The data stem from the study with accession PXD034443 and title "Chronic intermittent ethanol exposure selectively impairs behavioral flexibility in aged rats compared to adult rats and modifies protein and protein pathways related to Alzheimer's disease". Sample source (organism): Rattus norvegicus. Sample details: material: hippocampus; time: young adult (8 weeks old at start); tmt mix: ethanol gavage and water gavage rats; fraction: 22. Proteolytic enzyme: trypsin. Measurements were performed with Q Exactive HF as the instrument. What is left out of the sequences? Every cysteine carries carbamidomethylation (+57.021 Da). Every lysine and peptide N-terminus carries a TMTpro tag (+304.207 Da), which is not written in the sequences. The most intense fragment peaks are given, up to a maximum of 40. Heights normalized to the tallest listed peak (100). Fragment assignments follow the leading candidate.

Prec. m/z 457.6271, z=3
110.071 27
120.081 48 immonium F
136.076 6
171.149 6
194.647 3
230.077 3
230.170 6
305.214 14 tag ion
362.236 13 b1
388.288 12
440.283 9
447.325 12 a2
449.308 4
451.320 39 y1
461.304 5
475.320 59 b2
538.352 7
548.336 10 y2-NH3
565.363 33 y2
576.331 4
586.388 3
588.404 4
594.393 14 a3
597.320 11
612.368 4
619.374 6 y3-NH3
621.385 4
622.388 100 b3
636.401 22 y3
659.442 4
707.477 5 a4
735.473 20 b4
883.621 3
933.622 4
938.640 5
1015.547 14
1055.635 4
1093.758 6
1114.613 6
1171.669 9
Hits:
* GIFLANK: 99%
Modifications: only the fixed ones
Bonds covered: 6 of 6
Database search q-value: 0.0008
Precursor neutral mass: 1369.859 Da
Order not fixed by the main ion series: none